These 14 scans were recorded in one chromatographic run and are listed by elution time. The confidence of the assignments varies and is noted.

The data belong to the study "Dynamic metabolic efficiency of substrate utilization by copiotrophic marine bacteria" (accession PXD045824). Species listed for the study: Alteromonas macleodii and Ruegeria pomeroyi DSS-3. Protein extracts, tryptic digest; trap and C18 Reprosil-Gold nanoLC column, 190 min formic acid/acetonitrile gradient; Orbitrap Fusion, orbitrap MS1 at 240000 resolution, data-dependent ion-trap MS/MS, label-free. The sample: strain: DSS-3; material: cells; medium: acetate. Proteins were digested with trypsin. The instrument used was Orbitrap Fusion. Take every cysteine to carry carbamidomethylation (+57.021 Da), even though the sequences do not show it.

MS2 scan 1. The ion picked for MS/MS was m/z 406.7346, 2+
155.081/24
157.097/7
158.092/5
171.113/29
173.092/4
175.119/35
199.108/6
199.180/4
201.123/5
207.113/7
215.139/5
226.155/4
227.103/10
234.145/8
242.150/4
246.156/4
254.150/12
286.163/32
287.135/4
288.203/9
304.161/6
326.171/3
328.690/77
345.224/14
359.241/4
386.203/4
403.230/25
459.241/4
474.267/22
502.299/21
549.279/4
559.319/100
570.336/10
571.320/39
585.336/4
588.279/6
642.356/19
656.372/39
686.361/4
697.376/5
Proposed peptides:
- GVPGVVER (confidence 0.99)
Calculated mass: 811.4552 Da | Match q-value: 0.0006 | Species: Ruegeria pomeroyi
Ion assignments:
155.081/24 <internal PG>
157.097/7 <b2>
158.092/5 <y1-NH3>
171.113/29 <?>
173.092/4 <?>
175.119/35 <y1>
199.108/6 <?>
199.180/4 <?>
201.123/5 <?>
207.113/7 <?>
215.139/5 <?>
226.155/4 <a3>
227.103/10 <?>
234.145/8 <?>
242.150/4 <?>
246.156/4 <?>
254.150/12 <b3>
286.163/32 <?>
287.135/4 <y2-NH3>
288.203/9 <?>
304.161/6 <y2>
326.171/3 <?>
328.690/77 <y6^2>
345.224/14 <?>
359.241/4 <?>
386.203/4 <y3-NH3>
403.230/25 <y3>
459.241/4 <?>
474.267/22 <?>
502.299/21 <y4>
549.279/4 <?>
559.319/100 <y5>
570.336/10 <?>
571.320/39 <?>
585.336/4 <?>
588.279/6 <?>
642.356/19 <?>
656.372/39 <y6>
686.361/4 <?>
697.376/5 <?>

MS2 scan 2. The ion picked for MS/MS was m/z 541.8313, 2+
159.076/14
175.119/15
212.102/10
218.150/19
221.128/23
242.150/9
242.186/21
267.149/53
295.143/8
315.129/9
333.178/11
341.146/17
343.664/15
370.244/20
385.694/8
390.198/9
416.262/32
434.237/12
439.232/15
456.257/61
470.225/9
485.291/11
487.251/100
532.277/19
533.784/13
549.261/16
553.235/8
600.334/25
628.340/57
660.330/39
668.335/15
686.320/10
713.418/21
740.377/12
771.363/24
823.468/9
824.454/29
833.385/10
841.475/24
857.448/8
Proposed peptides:
- LKQILPNEK (confidence 0.99)
Calculated mass: 1081.6495 Da | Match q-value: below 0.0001 | Species: Ruegeria pomeroyi
Ion assignments:
159.076/14 <?>
175.119/15 <?>
212.102/10 <?>
218.150/19 <?>
221.128/23 <?>
242.150/9 <?>
242.186/21 <b2>
267.149/53 <?>
295.143/8 <?>
315.129/9 <?>
333.178/11 <?>
341.146/17 <internal PNE>
343.664/15 <?>
370.244/20 <b3>
385.694/8 <?>
390.198/9 <y3>
416.262/32 <?>
434.237/12 <?>
439.232/15 <?>
456.257/61 <?>
470.225/9 <y4-NH3>
485.291/11 <y8^2>
487.251/100 <y4>
532.277/19 <?>
533.784/13 <?>
549.261/16 <?>
553.235/8 <?>
600.334/25 <y5>
628.340/57 <?>
660.330/39 <?>
668.335/15 <?>
686.320/10 <?>
713.418/21 <y6>
740.377/12 <?>
771.363/24 <?>
823.468/9 <y7-H2O>
824.454/29 <y7-NH3>
833.385/10 <?>
841.475/24 <y7>
857.448/8 <?>
Probable co-eluting peptide: TFFHDASTR, 2+, precursor 541.26. Ions: 175.119 = y1; 434.237 = y4; 549.261 = y5; 686.320 = y6; 833.385 = y7

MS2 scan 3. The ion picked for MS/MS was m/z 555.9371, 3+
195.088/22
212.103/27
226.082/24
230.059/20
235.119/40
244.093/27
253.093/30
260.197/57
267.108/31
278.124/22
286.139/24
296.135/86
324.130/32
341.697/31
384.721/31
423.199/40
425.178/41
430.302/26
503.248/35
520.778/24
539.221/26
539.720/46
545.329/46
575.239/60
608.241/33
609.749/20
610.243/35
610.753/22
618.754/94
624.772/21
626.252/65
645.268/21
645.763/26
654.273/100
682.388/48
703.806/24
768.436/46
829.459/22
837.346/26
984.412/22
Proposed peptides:
- TGHENSPNFHDAVIK (confidence 0.99)
Calculated mass: 1664.7907 Da | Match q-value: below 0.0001 | Species: Ruegeria pomeroyi
Ion assignments:
195.088/22 <internal GH>
212.103/27 <internal PN>
226.082/24 <internal EN-H2O>
230.059/20 <?>
235.119/40 <?>
244.093/27 <internal EN>
253.093/30 <internal HD>
260.197/57 <y2>
267.108/31 <internal HE>
278.124/22 <b3-H2O>
286.139/24 <internal DAV>
296.135/86 <b3>
324.130/32 <internal GHE>
341.697/31 <y6^2>
384.721/31 <?>
423.199/40 <internal HDAV>
425.178/41 <b4>
430.302/26 <y4>
503.248/35 <y13^3>
520.778/24 <y9^2>
539.221/26 <b5>
539.720/46 <?>
545.329/46 <y5>
575.239/60 <?>
608.241/33 <b6-H2O>
609.749/20 <b11-H2O^2>
610.243/35 <b11-NH3^2>
610.753/22 <?>
618.754/94 <b11^2>
624.772/21 <?>
626.252/65 <b6>
645.268/21 <b12-H2O^2>
645.763/26 <b12-NH3^2>
654.273/100 <b12^2>
682.388/48 <y6>
703.806/24 <b13^2>
768.436/46 <?>
829.459/22 <y7>
837.346/26 <b8>
984.412/22 <b9>

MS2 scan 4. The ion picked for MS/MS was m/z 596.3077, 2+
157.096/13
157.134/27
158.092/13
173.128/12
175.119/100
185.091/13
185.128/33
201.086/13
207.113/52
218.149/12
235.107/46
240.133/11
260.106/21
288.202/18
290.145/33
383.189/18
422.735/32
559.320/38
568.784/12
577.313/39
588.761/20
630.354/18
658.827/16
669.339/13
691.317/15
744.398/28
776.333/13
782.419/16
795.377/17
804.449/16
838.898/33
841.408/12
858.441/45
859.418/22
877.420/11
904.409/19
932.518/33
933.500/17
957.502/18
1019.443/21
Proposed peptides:
- MQQNLTTLSR (confidence 0.90)
Calculated mass: 1190.6078 Da | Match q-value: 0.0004 | Species: Ruegeria pomeroyi
Ion assignments:
157.096/13 <?>
157.134/27 <?>
158.092/13 <y1-NH3>
173.128/12 <?>
175.119/100 <y1>
185.091/13 <?>
185.128/33 <?>
201.086/13 <?>
207.113/52 <?>
218.149/12 <?>
235.107/46 <?>
240.133/11 <?>
260.106/21 <b2>
288.202/18 <?>
290.145/33 <?>
383.189/18 <?>
422.735/32 <?>
559.320/38 <y5-H2O>
568.784/12 <?>
577.313/39 <?>
588.761/20 <?>
630.354/18 <?>
658.827/16 <?>
669.339/13 <?>
691.317/15 <?>
744.398/28 <?>
776.333/13 <?>
782.419/16 <?>
795.377/17 <?>
804.449/16 <y7>
838.898/33 <?>
841.408/12 <?>
858.441/45 <?>
859.418/22 <?>
877.420/11 <?>
904.409/19 <?>
932.518/33 <y8>
933.500/17 <?>
957.502/18 <?>
1019.443/21 <?>

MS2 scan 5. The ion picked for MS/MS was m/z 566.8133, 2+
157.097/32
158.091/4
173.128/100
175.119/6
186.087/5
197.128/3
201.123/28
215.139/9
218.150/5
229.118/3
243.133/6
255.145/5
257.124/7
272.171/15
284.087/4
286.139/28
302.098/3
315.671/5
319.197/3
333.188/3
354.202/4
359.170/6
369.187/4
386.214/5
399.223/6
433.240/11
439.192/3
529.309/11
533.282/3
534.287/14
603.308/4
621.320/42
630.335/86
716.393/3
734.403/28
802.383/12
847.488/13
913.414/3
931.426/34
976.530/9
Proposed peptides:
- GVELLSTGGTAK (confidence 0.99)
Calculated mass: 1131.6136 Da | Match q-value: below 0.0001
Ion assignments:
157.097/32 <b2>
158.091/4 <?>
173.128/100 <?>
175.119/6 <?>
186.087/5 <?>
197.128/3 <?>
201.123/28 <y2-NH3>
215.139/9 <?>
218.150/5 <y2>
229.118/3 <?>
243.133/6 <?>
255.145/5 <?>
257.124/7 <?>
272.171/15 <?>
284.087/4 <?>
286.139/28 <b3>
302.098/3 <?>
315.671/5 <?>
319.197/3 <y3>
333.188/3 <?>
354.202/4 <?>
359.170/6 <?>
369.187/4 <?>
386.214/5 <?>
399.223/6 <b4>
433.240/11 <y5>
439.192/3 <?>
529.309/11 <?>
533.282/3 <?>
534.287/14 <y6>
603.308/4 <y7-H2O>
621.320/42 <y7>
630.335/86 <?>
716.393/3 <y8-H2O>
734.403/28 <y8>
802.383/12 <?>
847.488/13 <y9>
913.414/3 <?>
931.426/34 <?>
976.530/9 <y10>
Probable co-eluting peptide: TVEGDPFNPR, 2+, precursor 566.27. Ions: 175.119 = y1; 272.171 = y2; 386.214 = y3; 533.282 = y4; 630.335 = y5; 802.383 = y7; 931.426 = y8

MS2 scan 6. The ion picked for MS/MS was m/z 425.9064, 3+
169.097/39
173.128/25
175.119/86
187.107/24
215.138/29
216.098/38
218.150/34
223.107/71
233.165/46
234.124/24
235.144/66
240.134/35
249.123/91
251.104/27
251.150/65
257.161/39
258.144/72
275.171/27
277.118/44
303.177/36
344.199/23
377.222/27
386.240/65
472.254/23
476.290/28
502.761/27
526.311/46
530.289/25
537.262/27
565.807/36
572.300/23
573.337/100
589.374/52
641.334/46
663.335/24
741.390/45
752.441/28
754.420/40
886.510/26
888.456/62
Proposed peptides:
- IFELNRIDQK (confidence 0.60)
Ion assignments:
169.097/39 <?>
173.128/25 <?>
175.119/86 <?>
187.107/24 <?>
215.138/29 <?>
216.098/38 <?>
218.150/34 <?>
223.107/71 <?>
233.165/46 <a2>
234.124/24 <?>
235.144/66 <?>
240.134/35 <?>
249.123/91 <?>
251.104/27 <?>
251.150/65 <?>
257.161/39 <y2-H2O>
258.144/72 <y2-NH3>
275.171/27 <y2>
277.118/44 <?>
303.177/36 <?>
344.199/23 <?>
377.222/27 <?>
386.240/65 <?>
472.254/23 <?>
476.290/28 <?>
502.761/27 <?>
526.311/46 <?>
530.289/25 <?>
537.262/27 <?>
565.807/36 <?>
572.300/23 <?>
573.337/100 <?>
589.374/52 <?>
641.334/46 <?>
663.335/24 <?>
741.390/45 <?>
752.441/28 <?>
754.420/40 <?>
886.510/26 <b7>
888.456/62 <?>
Probable co-eluting peptide: VYIVMVK, 2+, precursor 426.26. Ions: 377.222 = y3; 476.290 = y4; 589.374 = y5; 752.441 = y6

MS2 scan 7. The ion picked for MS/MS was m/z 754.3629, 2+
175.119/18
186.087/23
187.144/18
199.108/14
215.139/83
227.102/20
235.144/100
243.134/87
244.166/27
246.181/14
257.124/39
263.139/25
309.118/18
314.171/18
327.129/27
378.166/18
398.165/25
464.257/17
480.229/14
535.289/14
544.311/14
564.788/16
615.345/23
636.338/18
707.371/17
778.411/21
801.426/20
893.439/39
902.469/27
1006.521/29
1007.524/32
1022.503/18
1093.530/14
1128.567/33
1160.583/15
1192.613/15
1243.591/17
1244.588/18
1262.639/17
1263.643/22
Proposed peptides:
- QSQAAAQLTEAMMK (confidence 0.60)
Ion assignments:
175.119/18 <?>
186.087/23 <?>
187.144/18 <?>
199.108/14 <?>
215.139/83 <?>
227.102/20 <?>
235.144/100 <?>
243.134/87 <?>
244.166/27 <?>
246.181/14 <?>
257.124/39 <?>
263.139/25 <?>
309.118/18 <?>
314.171/18 <?>
327.129/27 <b3-NH3>
378.166/18 <?>
398.165/25 <b4-NH3>
464.257/17 <?>
480.229/14 <y4>
535.289/14 <?>
544.311/14 <?>
564.788/16 <?>
615.345/23 <?>
636.338/18 <?>
707.371/17 <?>
778.411/21 <?>
801.426/20 <?>
893.439/39 <?>
902.469/27 <?>
1006.521/29 <?>
1007.524/32 <?>
1022.503/18 <y9>
1093.530/14 <y10>
1128.567/33 <?>
1160.583/15 <?>
1192.613/15 <?>
1243.591/17 <?>
1244.588/18 <?>
1262.639/17 <?>
1263.643/22 <?>
Probable co-eluting peptide: LEAGQLDAATASMVK, 2+, precursor 752.89. Ions: 243.134 = b2; 246.181 = y2; 314.171 = b3; 464.257 = y4; 535.289 = y5; 636.338 = y6; 707.371 = y7; 778.411 = y8; 893.439 = y9; 1006.521 = y10; 1262.639 = y13

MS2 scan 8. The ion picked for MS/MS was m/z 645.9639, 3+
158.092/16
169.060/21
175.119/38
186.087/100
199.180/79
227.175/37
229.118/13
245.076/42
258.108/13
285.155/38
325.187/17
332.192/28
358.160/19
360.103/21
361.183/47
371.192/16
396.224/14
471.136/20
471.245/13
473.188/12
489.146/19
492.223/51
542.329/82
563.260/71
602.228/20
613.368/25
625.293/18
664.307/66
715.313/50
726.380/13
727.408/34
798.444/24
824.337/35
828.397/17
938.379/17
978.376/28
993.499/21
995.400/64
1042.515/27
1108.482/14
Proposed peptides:
- IIEDEDLLGNCTAMGER (confidence 0.99)
Calculated mass: 1934.8714 Da | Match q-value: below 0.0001 | Species: Ruegeria pomeroyi
Ion assignments:
158.092/16 <y1-NH3>
169.060/21 <?>
175.119/38 <y1>
186.087/100 <?>
199.180/79 <a2>
227.175/37 <b2>
229.118/13 <internal DL>
245.076/42 <internal ED>
258.108/13 <?>
285.155/38 <?>
325.187/17 <?>
332.192/28 <?>
358.160/19 <internal IED>
360.103/21 <internal DED>
361.183/47 <y3>
371.192/16 <?>
396.224/14 <?>
471.136/20 <?>
471.245/13 <b4>
473.188/12 <internal DEDL>
489.146/19 <internal EDED>
492.223/51 <y4>
542.329/82 <?>
563.260/71 <y5>
602.228/20 <?>
613.368/25 <?>
625.293/18 <?>
664.307/66 <y6>
715.313/50 <b6>
726.380/13 <?>
727.408/34 <?>
798.444/24 <?>
824.337/35 <y7>
828.397/17 <b7>
938.379/17 <y8>
978.376/28 <y9-NH3>
993.499/21 <?>
995.400/64 <y9>
1042.515/27 <?>
1108.482/14 <y10>
Probable co-eluting peptide: ANVAADIAAVDEANAPINAK, 3+, precursor 646.67. Ions: 186.087 = b2; 285.155 = b3; 332.192 = y3; 542.329 = y5; 613.368 = y6; 726.380 = b8; 727.408 = y7; 798.444 = y8; 1042.515 = y10

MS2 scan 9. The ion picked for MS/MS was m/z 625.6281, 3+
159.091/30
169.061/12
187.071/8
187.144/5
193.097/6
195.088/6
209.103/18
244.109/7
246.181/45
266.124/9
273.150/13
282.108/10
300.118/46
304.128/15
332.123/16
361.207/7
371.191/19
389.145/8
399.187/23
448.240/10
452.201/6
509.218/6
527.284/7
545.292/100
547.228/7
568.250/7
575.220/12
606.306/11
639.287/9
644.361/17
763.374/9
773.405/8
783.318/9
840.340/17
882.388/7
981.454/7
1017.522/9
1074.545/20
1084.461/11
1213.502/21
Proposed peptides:
- EGYGWAHGPFEVPSDVK (confidence 0.99)
Calculated mass: 1873.8635 Da | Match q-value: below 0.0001 | Species: Ruegeria pomeroyi
Ion assignments:
159.091/30 <W immonium>
169.061/12 <b2-H2O>
187.071/8 <b2>
187.144/5 <?>
193.097/6 <?>
195.088/6 <internal HG>
209.103/18 <internal AH>
244.109/7 <internal GW>
246.181/45 <y2>
266.124/9 <internal AHG>
273.150/13 <y5^2>
282.108/10 <internal PSD-H2O>
300.118/46 <internal PSD>
304.128/15 <?>
332.123/16 <b3-H2O>
361.207/7 <y3>
371.191/19 <?>
389.145/8 <b4-H2O>
399.187/23 <internal VPSD>
448.240/10 <y4>
452.201/6 <internal GWAH>
509.218/6 <?>
527.284/7 <y5-H2O>
545.292/100 <y5>
547.228/7 <?>
568.250/7 <?>
575.220/12 <b5-H2O>
606.306/11 <y11^2>
639.287/9 <?>
644.361/17 <y6>
763.374/9 <y14^2>
773.405/8 <y7>
783.318/9 <b7-H2O>
840.340/17 <b8-H2O>
882.388/7 <?>
981.454/7 <?>
1017.522/9 <y9>
1074.545/20 <y10>
1084.461/11 <b10-H2O>
1213.502/21 <b11-H2O>

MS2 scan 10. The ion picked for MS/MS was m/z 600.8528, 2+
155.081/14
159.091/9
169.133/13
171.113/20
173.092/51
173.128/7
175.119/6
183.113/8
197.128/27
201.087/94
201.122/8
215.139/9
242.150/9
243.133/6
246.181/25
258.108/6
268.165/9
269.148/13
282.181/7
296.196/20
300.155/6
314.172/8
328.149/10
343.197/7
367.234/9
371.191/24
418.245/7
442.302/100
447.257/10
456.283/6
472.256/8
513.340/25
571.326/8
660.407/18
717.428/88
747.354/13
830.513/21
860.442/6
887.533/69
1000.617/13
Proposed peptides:
- AEIGLGFAPVVK (confidence 0.99)
Calculated mass: 1199.6914 Da | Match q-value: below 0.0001 | Species: Ruegeria pomeroyi
Ion assignments:
155.081/14 <?>
159.091/9 <?>
169.133/13 <internal PV-CO>
171.113/20 <internal IG>
173.092/51 <a2>
173.128/7 <?>
175.119/6 <?>
183.113/8 <?>
197.128/27 <internal PV>
201.087/94 <b2>
201.122/8 <?>
215.139/9 <internal EI-CO>
242.150/9 <?>
243.133/6 <internal EI>
246.181/25 <y2>
258.108/6 <?>
268.165/9 <internal APV>
269.148/13 <?>
282.181/7 <?>
296.196/20 <internal PVV>
300.155/6 <internal EIG>
314.172/8 <b3>
328.149/10 <?>
343.197/7 <a4>
367.234/9 <internal APVV>
371.191/24 <b4>
418.245/7 <?>
442.302/100 <y4>
447.257/10 <?>
456.283/6 <?>
472.256/8 <?>
513.340/25 <y5>
571.326/8 <?>
660.407/18 <y6>
717.428/88 <y7>
747.354/13 <?>
830.513/21 <y8>
860.442/6 <?>
887.533/69 <y9>
1000.617/13 <y10>

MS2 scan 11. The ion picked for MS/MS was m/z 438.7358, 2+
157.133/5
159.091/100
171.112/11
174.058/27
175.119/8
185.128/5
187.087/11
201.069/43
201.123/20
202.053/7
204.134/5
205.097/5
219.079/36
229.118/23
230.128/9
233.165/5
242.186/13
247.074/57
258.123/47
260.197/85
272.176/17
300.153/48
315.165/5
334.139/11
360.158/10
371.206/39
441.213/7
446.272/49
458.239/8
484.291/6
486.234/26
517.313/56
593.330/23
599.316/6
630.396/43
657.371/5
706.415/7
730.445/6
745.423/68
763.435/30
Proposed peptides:
- MDIAWLK (confidence 0.99)
Calculated mass: 875.4575 Da | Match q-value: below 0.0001 | Species: Ruegeria pomeroyi
Ion assignments:
157.133/5 <internal IA-CO>
159.091/100 <W immonium>
171.112/11 <?>
174.058/27 <?>
175.119/8 <?>
185.128/5 <internal IA>
187.087/11 <?>
201.069/43 <?>
201.123/20 <internal DI-CO>
202.053/7 <?>
204.134/5 <?>
205.097/5 <?>
219.079/36 <a2>
229.118/23 <internal DI>
230.128/9 <internal AW-CO>
233.165/5 <?>
242.186/13 <y2-H2O>
247.074/57 <b2>
258.123/47 <internal AW>
260.197/85 <y2>
272.176/17 <?>
300.153/48 <internal DIA>
315.165/5 <?>
334.139/11 <?>
360.158/10 <b3>
371.206/39 <internal IAW>
441.213/7 <?>
446.272/49 <y3>
458.239/8 <?>
484.291/6 <internal IAWL>
486.234/26 <internal DIAW>
517.313/56 <y4>
593.330/23 <?>
599.316/6 <?>
630.396/43 <y5>
657.371/5 <?>
706.415/7 <?>
730.445/6 <?>
745.423/68 <y6>
763.435/30 <?>

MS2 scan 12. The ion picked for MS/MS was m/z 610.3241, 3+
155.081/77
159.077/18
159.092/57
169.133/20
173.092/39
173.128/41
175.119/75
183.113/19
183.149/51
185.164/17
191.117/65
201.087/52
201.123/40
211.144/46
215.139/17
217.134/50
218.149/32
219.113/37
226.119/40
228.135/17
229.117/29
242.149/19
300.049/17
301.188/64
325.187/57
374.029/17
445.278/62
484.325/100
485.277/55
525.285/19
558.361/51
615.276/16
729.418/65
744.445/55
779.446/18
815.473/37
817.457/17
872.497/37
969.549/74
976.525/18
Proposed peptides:
- FATESPLNPGAWLGAVAK (confidence 0.90)
Calculated mass: 1827.9519 Da | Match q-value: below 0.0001 | Species: Ruegeria pomeroyi
Ion assignments:
155.081/77 <?>
159.077/18 <?>
159.092/57 <W immonium>
169.133/20 <?>
173.092/39 <?>
173.128/41 <?>
175.119/75 <?>
183.113/19 <?>
183.149/51 <?>
185.164/17 <?>
191.117/65 <a2>
201.087/52 <?>
201.123/40 <y2-NH3>
211.144/46 <?>
215.139/17 <?>
217.134/50 <?>
218.149/32 <y2>
219.113/37 <b2>
226.119/40 <internal PGA>
228.135/17 <internal GAV>
229.117/29 <?>
242.149/19 <internal LGA>
300.049/17 <?>
301.188/64 <?>
325.187/57 <internal PLN>
374.029/17 <?>
445.278/62 <y5>
484.325/100 <?>
485.277/55 <y10^2>
525.285/19 <?>
558.361/51 <y6>
615.276/16 <b6-H2O>
729.418/65 <?>
744.445/55 <y7>
779.446/18 <?>
815.473/37 <y8>
817.457/17 <?>
872.497/37 <y9>
969.549/74 <y10>
976.525/18 <?>

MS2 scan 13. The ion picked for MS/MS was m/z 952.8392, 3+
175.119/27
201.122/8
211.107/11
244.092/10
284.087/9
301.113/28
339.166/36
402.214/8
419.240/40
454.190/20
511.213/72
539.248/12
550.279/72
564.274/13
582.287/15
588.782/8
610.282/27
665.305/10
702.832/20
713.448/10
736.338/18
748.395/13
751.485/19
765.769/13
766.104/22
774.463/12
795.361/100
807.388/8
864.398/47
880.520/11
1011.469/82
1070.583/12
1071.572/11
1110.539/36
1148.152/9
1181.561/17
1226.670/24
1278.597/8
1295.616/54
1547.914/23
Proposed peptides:
- ATVM[Oxidation]KQSADEVLDLLGVENNPILATAK (confidence 0.60)
Ion assignments:
175.119/27 <?>
201.122/8 <y2-NH3>
211.107/11 <?>
244.092/10 <?>
284.087/9 <?>
301.113/28 <?>
339.166/36 <?>
402.214/8 <?>
419.240/40 <?>
454.190/20 <?>
511.213/72 <?>
539.248/12 <b10^2>
550.279/72 <?>
564.274/13 <?>
582.287/15 <?>
588.782/8 <b11^2>
610.282/27 <?>
665.305/10 <?>
702.832/20 <b13^2>
713.448/10 <y7>
736.338/18 <?>
748.395/13 <?>
751.485/19 <?>
765.769/13 <?>
766.104/22 <?>
774.463/12 <?>
795.361/100 <?>
807.388/8 <?>
864.398/47 <?>
880.520/11 <?>
1011.469/82 <?>
1070.583/12 <y10>
1071.572/11 <?>
1110.539/36 <?>
1148.152/9 <?>
1181.561/17 <?>
1226.670/24 <y12>
1278.597/8 <?>
1295.616/54 <?>
1547.914/23 <?>

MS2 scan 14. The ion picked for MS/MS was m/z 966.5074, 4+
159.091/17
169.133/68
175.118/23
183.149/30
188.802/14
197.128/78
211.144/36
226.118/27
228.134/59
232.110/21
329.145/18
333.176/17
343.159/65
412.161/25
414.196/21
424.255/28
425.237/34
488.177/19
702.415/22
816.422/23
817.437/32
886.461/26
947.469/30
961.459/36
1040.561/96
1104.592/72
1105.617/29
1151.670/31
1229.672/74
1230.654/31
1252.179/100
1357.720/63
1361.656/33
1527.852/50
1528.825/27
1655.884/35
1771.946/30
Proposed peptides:
- VQFNDVLMLGGDAPVVGAPLVDGAAVQAEVIDQIKGEK (confidence 0.90)
Calculated mass: 3862.0186 Da | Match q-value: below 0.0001 | Species: Ruegeria pomeroyi
Ion assignments:
159.091/17 <?>
169.133/68 <internal PV-CO>
175.118/23 <?>
183.149/30 <internal PL-CO>
188.802/14 <?>
197.128/78 <internal PV>
211.144/36 <internal PL>
226.118/27 <internal GAP>
228.134/59 <b2>
232.110/21 <?>
329.145/18 <internal NDV>
333.176/17 <y3>
343.159/65 <internal LGGD>
412.161/25 <?>
414.196/21 <?>
424.255/28 <internal PVVGA>
425.237/34 <internal PLVD>
488.177/19 <?>
702.415/22 <y6>
816.422/23 <b7>
817.437/32 <y7>
886.461/26 <?>
947.469/30 <b8>
961.459/36 <?>
1040.561/96 <y20^2>
1104.592/72 <y22^2>
1105.617/29 <?>
1151.670/31 <?>
1229.672/74 <y11>
1230.654/31 <?>
1252.179/100 <y25^2>
1357.720/63 <y12>
1361.656/33 <?>
1527.852/50 <y14>
1528.825/27 <?>
1655.884/35 <y16>
1771.946/30 <?>